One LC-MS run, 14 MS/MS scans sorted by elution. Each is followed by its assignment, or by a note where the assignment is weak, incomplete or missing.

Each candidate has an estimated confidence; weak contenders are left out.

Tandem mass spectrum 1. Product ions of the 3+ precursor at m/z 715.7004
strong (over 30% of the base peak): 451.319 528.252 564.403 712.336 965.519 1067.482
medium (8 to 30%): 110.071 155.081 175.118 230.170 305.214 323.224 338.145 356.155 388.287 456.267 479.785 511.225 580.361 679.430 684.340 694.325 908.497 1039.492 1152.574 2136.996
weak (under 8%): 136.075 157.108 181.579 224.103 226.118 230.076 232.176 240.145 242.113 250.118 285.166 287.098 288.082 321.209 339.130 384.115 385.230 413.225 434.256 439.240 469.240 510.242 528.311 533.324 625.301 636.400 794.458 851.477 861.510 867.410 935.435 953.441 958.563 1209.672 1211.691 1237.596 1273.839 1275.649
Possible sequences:
1) RQQDPSPGSNLGGGDDLK(+304.21) (99%)
Annotated peaks:
ion	m/z
y1	451.319
y2	564.403
y3	679.430
y4	794.458
y5	851.477
y6	908.497
y7	965.519
b2	285.166
b3	413.225
b4	528.252
b5	625.301
b6	712.336
b9	953.441
b10	1067.482
b12	1237.596
b4-H2O	510.242
b4-NH3	511.225
b6-H2O	694.325
b9-H2O	935.435
a3	385.230
a6	684.340
a10	1039.492
internal PG	155.081
internal SPG-H2O	224.103
internal GGD	230.076
internal SPG	242.113
internal GGGD	287.098
internal GDD	288.082
internal PGSN	356.155
internal PGSNL	469.240
whole tag	305.214

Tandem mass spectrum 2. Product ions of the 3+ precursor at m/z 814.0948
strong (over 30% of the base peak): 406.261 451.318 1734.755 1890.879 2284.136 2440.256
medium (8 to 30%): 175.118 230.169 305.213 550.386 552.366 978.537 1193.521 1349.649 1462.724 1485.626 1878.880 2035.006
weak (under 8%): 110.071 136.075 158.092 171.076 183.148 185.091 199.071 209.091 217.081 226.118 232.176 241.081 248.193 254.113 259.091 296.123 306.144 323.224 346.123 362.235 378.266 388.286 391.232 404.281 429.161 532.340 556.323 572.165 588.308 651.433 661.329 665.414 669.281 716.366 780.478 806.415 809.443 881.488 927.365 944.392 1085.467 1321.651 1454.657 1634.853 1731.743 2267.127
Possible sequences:
1) (+304.21)-TP(+15.99)GTEEREEIPSEDVK(+304.21) (70%)
2) something else (30%)
Annotated peaks:
ion	m/z
y1	451.318
y2	550.386
y3	665.414
y5	881.488
y6	978.537
y11	1634.853
y15	2035.006
b1	406.261
b5	806.415
b9	1349.649
b10	1462.724
b14	1890.879
a1	378.266
a9	1321.651
prec	2440.256
internal PSED	429.161
whole tag	305.213

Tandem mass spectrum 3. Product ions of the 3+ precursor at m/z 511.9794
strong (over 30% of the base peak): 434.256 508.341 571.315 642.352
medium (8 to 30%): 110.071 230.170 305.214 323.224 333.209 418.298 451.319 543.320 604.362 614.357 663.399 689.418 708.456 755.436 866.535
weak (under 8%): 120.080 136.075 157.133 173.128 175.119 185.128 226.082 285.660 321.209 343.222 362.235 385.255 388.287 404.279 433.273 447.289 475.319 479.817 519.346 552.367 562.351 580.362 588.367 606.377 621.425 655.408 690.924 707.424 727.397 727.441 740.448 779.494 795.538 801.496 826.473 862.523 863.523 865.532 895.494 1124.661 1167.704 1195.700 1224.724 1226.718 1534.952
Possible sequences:
1) (+304.21)-EHALASLGK(+304.21) (99%)
Annotated peaks:
ion	m/z
y1	451.319
y2	508.341
y3	621.425
y4	708.456
y5	779.494
b1	434.256
b2	571.315
b3	642.352
b4	755.436
b5	826.473
b6-H2O	895.494
a2	543.320
a3	614.357
a4	727.441
internal AL-CO	157.133
internal AL	185.128
imm(H)	110.071
whole tag	305.214

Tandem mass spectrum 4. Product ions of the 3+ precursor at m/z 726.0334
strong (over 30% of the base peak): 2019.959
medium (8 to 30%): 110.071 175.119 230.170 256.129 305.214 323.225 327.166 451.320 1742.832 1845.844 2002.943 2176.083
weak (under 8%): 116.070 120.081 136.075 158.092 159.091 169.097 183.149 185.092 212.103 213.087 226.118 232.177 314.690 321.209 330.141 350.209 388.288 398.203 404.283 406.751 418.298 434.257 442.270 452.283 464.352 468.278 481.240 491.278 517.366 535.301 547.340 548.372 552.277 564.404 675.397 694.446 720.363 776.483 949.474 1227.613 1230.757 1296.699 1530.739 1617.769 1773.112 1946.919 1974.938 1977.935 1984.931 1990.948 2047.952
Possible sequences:
1) (+304.21)-EIQSSNLETAMSVIGDR + a sodium ion in place of a proton (+21.982 Da) (site open) (40%)
2) something else (60%)
Annotated peaks:
ion	m/z
y1	175.119
y9	949.474
y16	1742.832
b1	434.257
b2	547.340
b3	675.397
b8	1227.613
b11	1530.739
b12	1617.769
y1-NH3	158.092
y3-NH3	330.141
b16-NH3	1984.931
prec-NH3^3	720.363
prec	2176.083
whole tag	305.214

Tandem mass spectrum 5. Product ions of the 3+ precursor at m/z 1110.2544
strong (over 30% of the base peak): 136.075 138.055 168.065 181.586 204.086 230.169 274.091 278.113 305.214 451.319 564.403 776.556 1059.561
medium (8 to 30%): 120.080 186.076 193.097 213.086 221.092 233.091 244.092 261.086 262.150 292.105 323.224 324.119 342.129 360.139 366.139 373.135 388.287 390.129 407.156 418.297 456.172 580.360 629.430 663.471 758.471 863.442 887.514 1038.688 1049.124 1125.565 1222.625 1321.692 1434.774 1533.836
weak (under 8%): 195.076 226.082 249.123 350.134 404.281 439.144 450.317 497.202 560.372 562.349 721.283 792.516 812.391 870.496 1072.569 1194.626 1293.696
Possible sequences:
1) YNEETFGYEVPVK(+304.21)EEGDYVLVLK(+304.21) (90%)
Annotated peaks:
ion	m/z
y1	451.319
y2	564.403
y3	663.471
y4	776.556
y6	1038.688
y13^2	1049.124
b2	278.113
b3	407.156
b2-NH3	261.086
b3-NH3	390.129
internal EET-H2O	342.129
internal GYE	350.134
internal EET	360.139
internal NEE	373.135
internal FGYE	497.202
internal PVK(+304.21)	629.430
internal PVK(+304.21)E	758.471
internal PVK(+304.21)EE	887.514
imm(F)	120.080
imm(Y)	136.075
whole tag	305.214

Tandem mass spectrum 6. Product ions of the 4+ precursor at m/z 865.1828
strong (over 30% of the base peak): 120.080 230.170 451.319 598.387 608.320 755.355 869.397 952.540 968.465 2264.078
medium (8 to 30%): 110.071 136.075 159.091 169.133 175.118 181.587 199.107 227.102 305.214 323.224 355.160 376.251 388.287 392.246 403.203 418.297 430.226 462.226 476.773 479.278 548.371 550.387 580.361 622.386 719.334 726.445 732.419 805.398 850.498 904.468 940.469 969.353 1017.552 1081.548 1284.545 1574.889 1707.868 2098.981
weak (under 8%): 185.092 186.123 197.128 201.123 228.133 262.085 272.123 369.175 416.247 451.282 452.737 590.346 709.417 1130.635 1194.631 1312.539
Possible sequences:
1) (+304.21)-SSEM(+15.99)NVLIPTEGGDFNEFPVPEQFK(+304.21) with a sodium ion in place of a proton (+21.982 Da); the site is not settled (90%)
Annotated peaks:
ion	m/z
y1	451.319
y2	598.387
y3	726.445
y5	952.540
y5^2	476.773
y11	1707.868
y17	2264.078
b1	392.246
b2	479.278
b3	608.320
b4	755.355
b5	869.397
b6	968.465
b7	1081.548
b8	1194.631
y3-NH3	709.417
b5-CH4SO	805.398
b6-CH4SO	904.468
b7-CH4SO	1017.552
b8-CH4SO	1130.635
b17-CH4SO	2098.981
a2	451.282
a6	940.469
internal PV-CO	169.133
internal PV	197.128
internal PT	199.107
internal PE	227.102
internal M(+15.99)N	262.085
internal PEQ	355.160
imm(F)	120.080
whole tag	305.214

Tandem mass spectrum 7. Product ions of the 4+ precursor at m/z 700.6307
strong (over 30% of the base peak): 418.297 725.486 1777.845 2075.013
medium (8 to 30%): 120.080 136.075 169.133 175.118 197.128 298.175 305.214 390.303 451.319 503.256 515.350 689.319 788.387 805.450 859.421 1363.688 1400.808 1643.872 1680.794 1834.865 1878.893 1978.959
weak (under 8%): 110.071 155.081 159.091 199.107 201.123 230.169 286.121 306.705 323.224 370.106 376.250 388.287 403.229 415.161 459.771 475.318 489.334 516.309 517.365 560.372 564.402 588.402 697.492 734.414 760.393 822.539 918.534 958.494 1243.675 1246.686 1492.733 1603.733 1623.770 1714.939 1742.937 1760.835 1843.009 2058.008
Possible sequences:
1) (+304.21)-LPPLPVTPGMEGAGVVVAVGEGVGDR and a sodium ion in place of a proton (+21.982 Da), position not fixed by the fragments (90%)
Annotated peaks:
ion	m/z
y1	175.118
y5	503.256
y7	689.319
y8	788.387
y9	859.421
y10	958.494
y16	1492.733
y17	1623.770
y18	1680.794
y19	1777.845
y20	1878.893
y22	2075.013
b1	418.297
b2	515.350
b4	725.486
b5	822.539
b14	1643.872
b15	1742.937
a1	390.303
a4	697.492
a15	1714.939
internal PG	155.081
internal PV-CO	169.133
internal PV	197.128
internal TP	199.107
internal VT	201.123
internal PGM	286.121
internal PVT	298.175
whole tag	305.214

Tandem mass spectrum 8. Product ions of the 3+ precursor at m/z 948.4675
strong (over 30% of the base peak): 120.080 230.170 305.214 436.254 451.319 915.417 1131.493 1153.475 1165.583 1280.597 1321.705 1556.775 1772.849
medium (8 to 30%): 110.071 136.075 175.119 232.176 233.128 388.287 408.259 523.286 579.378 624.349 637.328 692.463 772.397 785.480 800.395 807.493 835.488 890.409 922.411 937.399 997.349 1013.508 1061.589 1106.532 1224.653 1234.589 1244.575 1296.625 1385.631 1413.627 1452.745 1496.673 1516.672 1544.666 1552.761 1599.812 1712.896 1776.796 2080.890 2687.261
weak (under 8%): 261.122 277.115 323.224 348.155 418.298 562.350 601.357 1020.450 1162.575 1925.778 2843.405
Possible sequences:
1) (+304.21)-MSNYDTDLFMPYFEAIQK(+304.21), carrying a sodium ion in place of a proton (+21.982 Da) at an undetermined site (90%)
Annotated peaks:
ion	m/z
y1	451.319
y2	579.378
y3	692.463
y6	1061.589
y7	1224.653
y8	1321.705
y9	1452.745
y10	1599.812
y11	1712.896
b1	436.254
b2	523.286
b3	637.328
b4	800.395
b5	915.417
b7	1131.493
b8	1244.575
b14	2080.890
y2-NH3	562.350
a1	408.259
a4	772.397
internal PY-CO	233.128
internal PY	261.122
imm(F)	120.080
imm(Y)	136.075
whole tag	305.214

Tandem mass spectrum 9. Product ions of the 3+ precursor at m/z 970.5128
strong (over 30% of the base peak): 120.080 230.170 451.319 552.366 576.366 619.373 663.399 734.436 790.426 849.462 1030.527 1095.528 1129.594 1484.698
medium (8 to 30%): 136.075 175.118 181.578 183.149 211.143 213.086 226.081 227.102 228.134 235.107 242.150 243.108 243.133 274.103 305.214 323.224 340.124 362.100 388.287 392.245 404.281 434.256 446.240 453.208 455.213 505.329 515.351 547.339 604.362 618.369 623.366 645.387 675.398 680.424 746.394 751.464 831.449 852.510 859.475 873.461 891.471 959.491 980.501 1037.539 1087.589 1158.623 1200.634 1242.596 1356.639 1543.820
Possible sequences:
1) (+304.21)-EIGADTFSQLGSLQALDLSWNAIR (99%)
Annotated peaks:
ion	m/z
y1	175.118
y6	746.394
y7	859.475
y9	1087.589
y10	1158.623
y14	1543.820
b1	434.256
b2	547.339
b3	604.362
b4	675.398
b5	790.426
b6	891.471
b6-H2O	873.461
a3	576.366
internal IGA	242.150
imm(F)	120.080
whole tag	305.214
Further peaks fit a co-eluting peptide: (+304.21)-SIASADMDFNQLEAFLTAQTK(+304.21) [z=3] - y1 451.319, b2 505.329, y2 552.366, b4 663.399, y3 680.424, b5 734.436, y4 751.464, b6 849.462, y5 852.510, b7 980.501, b8 1095.528, b9 1242.596, b10 1356.639, b11 1484.698

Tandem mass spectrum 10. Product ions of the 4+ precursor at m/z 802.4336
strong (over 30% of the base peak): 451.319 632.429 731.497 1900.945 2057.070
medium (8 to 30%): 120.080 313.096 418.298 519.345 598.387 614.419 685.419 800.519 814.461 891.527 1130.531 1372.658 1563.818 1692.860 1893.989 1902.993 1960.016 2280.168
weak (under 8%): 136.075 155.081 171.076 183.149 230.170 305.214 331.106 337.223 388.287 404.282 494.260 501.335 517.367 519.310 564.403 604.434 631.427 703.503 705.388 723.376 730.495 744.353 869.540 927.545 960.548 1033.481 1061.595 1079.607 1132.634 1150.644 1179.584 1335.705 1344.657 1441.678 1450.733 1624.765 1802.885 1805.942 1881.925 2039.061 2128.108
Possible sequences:
1) (+304.21)-LTLVC(+57.02)STAPGPLELDLTGDLESFK(+304.21) with a sodium ion in place of a proton (+21.982 Da); the site is not settled (90%)
Annotated peaks:
ion	m/z
y1	451.319
y2	598.387
y3	685.419
y4	814.461
y5	927.545
y9	1335.705
y10	1450.733
y11	1563.818
y12	1692.860
y13	1805.942
y14	1902.993
y15	1960.016
y16	2057.070
y17	2128.108
b1	418.298
b2	519.345
b3	632.429
b4	731.497
b5	891.527
b7	1079.607
b8	1150.644
b19	2280.168
y16-H2O	2039.061
b2-H2O	501.335
b3-H2O	614.419
b6-H2O	960.548
b7-H2O	1061.595
b8-H2O	1132.634
a3	604.434
a4	703.503
internal PG	155.081
internal PGPLE	494.260
imm(F)	120.080
whole tag	305.214

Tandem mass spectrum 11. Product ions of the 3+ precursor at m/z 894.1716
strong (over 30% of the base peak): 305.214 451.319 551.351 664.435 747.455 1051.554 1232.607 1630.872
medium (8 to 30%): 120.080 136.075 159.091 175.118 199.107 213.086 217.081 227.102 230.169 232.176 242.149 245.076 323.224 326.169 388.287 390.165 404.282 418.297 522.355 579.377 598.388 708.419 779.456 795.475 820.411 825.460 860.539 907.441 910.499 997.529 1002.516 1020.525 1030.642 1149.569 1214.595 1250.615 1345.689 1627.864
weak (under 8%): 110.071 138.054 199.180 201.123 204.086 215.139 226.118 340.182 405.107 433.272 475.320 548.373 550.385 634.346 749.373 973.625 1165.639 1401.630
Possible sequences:
1) (+304.21)-QSNN(+0.98)ASLETLLALLQAEGAK(+304.21) (95%)
Annotated peaks:
ion	m/z
y1	451.319
y2	522.355
y3	579.377
y4	708.419
y5	779.456
b1	433.272
b3	634.346
b4	749.373
b5	820.411
b6	907.441
b7	1020.525
b8	1149.569
b9	1250.615
b7-H2O	1002.516
b9-H2O	1232.607
b10-H2O	1345.689
whole tag	305.214

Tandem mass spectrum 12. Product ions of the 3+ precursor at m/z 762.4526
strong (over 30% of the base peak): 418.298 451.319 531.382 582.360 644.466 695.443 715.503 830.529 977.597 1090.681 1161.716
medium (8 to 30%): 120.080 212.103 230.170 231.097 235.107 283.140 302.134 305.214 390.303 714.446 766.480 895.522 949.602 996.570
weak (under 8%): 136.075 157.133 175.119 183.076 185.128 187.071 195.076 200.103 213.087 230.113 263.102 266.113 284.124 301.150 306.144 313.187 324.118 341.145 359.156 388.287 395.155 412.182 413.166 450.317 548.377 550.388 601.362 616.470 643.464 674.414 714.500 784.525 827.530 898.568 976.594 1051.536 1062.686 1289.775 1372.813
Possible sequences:
1) (+304.21)-ILLAN(+0.98)FLAQTEALMK(+304.21) (99%)
Annotated peaks:
ion	m/z
y1	451.319
y2	582.360
y3	695.443
y4	766.480
y5	895.522
y6	996.570
b1	418.298
b2	531.382
b3	644.466
b4	715.503
b5	830.529
b6	977.597
b7	1090.681
b8	1161.716
b9	1289.775
b10-H2O	1372.813
a1	390.303
a3	616.470
a6	949.602
a7	1062.686
internal LA-CO	157.133
internal LA	185.128
internal AN(+0.98)	187.071
internal AQ	200.103
internal QT-H2O	212.103
internal TE-H2O	213.087
internal QT	230.113
internal TE	231.097
internal N(+0.98)F-CO	235.107
internal N(+0.98)F	263.102
internal AQT-H2O	283.140
internal TEA-H2O	284.124
internal AQT	301.150
internal TEA	302.134
internal LAQ	313.187
internal QTE-H2O	341.145
internal QTE	359.156
imm(F)	120.080
whole tag	305.214

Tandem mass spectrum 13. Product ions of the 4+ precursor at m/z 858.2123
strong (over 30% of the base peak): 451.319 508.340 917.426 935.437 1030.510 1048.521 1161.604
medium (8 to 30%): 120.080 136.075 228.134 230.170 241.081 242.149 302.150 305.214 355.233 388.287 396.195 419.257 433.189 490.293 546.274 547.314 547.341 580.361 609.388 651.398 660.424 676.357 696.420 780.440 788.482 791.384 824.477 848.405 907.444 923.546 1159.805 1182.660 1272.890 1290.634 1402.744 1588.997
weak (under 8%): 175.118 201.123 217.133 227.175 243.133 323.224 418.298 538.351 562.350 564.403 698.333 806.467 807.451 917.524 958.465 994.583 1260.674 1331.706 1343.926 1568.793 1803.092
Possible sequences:
1) (+304.21)-NAGENGSLLVAAPFGMLSTISTAVQSTGK(+304.21) (90%)
Annotated peaks:
ion	m/z
y1	451.319
y2	508.340
y3	609.388
y4	696.420
y5	824.477
y6	923.546
y7	994.583
y9	1182.660
b1	419.257
b2	490.293
b3	547.314
b4	676.357
y5-H2O	806.467
y5-NH3	807.451
b7-NH3	917.426
b8-NH3	1030.510
internal SL	201.123
internal LL	227.175
internal VQ	228.134
internal VAA	242.149
internal PFG	302.150
internal LVAA	355.233
internal PFGM	433.189
internal PFGML	546.274
imm(F)	120.080
whole tag	305.214

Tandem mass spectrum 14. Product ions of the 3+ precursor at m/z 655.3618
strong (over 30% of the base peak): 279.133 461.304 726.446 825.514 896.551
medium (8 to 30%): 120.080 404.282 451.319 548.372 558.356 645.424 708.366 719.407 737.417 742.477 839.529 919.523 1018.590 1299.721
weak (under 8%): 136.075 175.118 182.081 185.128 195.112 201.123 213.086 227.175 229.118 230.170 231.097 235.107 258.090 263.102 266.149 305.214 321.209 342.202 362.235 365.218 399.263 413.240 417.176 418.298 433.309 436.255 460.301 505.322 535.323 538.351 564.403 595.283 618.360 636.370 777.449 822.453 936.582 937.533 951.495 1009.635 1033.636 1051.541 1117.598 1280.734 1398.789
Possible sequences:
1) (+304.21)-GVPPAVALLDFATEPY (99%)
Annotated peaks:
ion	m/z
y1	182.081
y2	279.133
b1	362.235
b2	461.304
b3	558.356
b5	726.446
b6	825.514
b7	896.551
b8	1009.635
a2	433.309
internal AL	185.128
internal PP	195.112
internal LD-CO	201.123
internal TE-H2O	213.086
internal LL	227.175
internal LD	229.118
internal TE	231.097
internal DF-CO	235.107
internal DF	263.102
internal PPA	266.149
internal LLD	342.202
internal VPPA	365.218
internal ALLD	413.240
internal PPAVA	436.255
imm(F)	120.080
imm(Y)	136.075
whole tag	305.214

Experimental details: Sample from Mus musculus. Enzymatic digestion was performed using trypsin. Acquisition was done on Orbitrap Fusion Lumos.